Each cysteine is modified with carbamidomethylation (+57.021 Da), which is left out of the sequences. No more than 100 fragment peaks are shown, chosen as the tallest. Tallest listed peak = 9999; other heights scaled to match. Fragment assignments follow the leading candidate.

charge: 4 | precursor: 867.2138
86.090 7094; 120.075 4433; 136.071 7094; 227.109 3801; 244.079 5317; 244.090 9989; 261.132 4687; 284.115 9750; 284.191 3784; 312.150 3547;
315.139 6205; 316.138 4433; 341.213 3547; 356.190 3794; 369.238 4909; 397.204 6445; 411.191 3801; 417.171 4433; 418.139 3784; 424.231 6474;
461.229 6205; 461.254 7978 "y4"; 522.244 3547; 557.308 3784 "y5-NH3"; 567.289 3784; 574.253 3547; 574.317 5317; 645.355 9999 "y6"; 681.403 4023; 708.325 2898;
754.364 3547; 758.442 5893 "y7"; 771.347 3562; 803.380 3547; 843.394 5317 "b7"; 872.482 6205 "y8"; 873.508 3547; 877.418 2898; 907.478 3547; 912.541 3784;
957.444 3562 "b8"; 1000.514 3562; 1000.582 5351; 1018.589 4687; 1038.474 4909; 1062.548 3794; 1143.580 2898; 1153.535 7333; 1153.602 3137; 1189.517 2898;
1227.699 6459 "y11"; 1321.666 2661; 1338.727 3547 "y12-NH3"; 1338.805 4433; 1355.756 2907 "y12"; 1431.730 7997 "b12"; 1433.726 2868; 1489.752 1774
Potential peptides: {"YLDLSHNNLTFLPADIGLLQNLQNLAITANR": "90%"}
Molecular formula: C155H249N43O47
Intensity explained: 23%
Organism: Homo sapiens
Stretches of unproven order: Y1-N7, L9-L12, P13-L19, N21-Q23, A26-I27, T28-R31

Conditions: The origin of the sample is Homo sapiens. Experimental condition: strain: induced pluripotent stem cell line 606A1, passage 46; material: cell lysate. Protease used: trypsin. Run on TripleTOF 5600.